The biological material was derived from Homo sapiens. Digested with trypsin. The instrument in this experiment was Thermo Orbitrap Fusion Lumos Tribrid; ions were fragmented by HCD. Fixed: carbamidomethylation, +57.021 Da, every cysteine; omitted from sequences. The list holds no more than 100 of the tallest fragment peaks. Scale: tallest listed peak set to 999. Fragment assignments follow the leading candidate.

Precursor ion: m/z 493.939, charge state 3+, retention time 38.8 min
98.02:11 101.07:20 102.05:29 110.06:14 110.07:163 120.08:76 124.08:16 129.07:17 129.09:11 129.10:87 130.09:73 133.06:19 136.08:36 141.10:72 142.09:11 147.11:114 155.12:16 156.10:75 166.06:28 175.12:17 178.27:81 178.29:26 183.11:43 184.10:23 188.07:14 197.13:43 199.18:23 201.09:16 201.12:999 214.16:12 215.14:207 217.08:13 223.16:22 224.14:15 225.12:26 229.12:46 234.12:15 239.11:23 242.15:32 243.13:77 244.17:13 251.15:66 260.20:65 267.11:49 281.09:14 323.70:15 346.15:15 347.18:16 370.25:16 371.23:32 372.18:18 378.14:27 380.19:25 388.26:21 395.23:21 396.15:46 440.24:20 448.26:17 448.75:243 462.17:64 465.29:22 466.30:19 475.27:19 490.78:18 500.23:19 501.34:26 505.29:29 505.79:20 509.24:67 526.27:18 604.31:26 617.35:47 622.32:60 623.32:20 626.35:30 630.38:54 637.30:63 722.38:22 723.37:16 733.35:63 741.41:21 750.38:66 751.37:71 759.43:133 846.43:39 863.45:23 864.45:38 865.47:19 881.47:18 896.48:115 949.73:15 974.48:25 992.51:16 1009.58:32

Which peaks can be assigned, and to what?
imm(Q) at 101.07 | imm(E) at 102.05 | imm(H) at 110.07 | y1-18 at 129.10 | y1-17 at 130.09 | y1 at 147.11 | a2 at 201.12 | internal LQ-28 at 214.16 | internal IE-28 at 215.14 | internal IH-28 at 223.16 | internal IE-18 at 225.12 | b2 at 229.12 | internal HE-28 at 239.11 | internal LQ at 242.15 | internal IE at 243.13 | internal IH at 251.15 | y2 at 260.20 | internal HE at 267.11 | y3-17 at 371.23 | internal EEL at 372.18 | internal HEE-18 at 378.14 | internal IHE at 380.19 | y3 at 388.26 | internal HEE at 396.15 | y7-17^2 at 440.24 | y7^2 at 448.75 | internal EELQ at 500.23 | y4 at 501.34 | y8^2 at 505.29 | internal IHEE at 509.24 | y10-18^2 at 617.35 | y10^2 at 626.35 | y5 at 630.38 | y6-18 at 741.41 | y6 at 759.43 | y7 at 896.48

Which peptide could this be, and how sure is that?
DIEIIHEELQLK
Est. probability: 99%

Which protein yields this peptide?
Obg-like ATPase 1 (OLA1, Q9NTK5), residues 144 to 155.

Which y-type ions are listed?
y1, y2, y3, y4, y5, y6, y7, y8 and y10.